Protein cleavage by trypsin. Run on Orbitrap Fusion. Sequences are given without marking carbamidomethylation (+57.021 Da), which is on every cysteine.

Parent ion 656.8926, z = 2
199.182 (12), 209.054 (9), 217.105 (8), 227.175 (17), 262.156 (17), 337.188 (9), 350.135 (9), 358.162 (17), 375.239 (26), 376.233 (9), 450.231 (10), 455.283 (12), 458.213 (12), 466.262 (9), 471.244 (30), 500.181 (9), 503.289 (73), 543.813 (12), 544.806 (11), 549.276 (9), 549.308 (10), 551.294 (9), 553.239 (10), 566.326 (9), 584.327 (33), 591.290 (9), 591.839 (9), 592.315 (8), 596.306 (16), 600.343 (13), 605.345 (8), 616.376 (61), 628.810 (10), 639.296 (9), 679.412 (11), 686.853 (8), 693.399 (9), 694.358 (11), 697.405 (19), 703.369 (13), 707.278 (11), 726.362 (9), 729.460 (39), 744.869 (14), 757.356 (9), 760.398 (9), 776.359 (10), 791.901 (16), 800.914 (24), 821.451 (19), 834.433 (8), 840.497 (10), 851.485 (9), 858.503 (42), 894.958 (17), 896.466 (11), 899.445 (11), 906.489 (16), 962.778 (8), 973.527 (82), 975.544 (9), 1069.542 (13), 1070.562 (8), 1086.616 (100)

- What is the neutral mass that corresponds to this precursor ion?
  It is 1311.771 Da, since (m/z − 1.00728) × 2 gives that value.

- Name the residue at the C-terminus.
  Lysine [K].

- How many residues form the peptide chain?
  Residues: 11.

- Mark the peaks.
  503.289 → y4+
616.376 → y5+ +L
729.460 → y6+ +I
358.162 → b3+ +EVE
471.244 → b4+ +I
584.327 → b5+ +L
697.405 → b6+ +I
455.283 → internal VEIL

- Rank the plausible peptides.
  {"EVEILILNKNK": 0.99}

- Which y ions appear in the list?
  y4, y5 and y6.

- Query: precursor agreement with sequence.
  m/z (calc) = 656.8954; error = -4.2 ppm.

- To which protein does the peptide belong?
  Alanine racemase (UN65_03340, A0AAI8CG20, Flavobacterium columnare), residues 214 to 224.

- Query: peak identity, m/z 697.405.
  At m/z 697.405 the ion is b6+, which denotes the first 6 residues (EVEILI), charge 1+.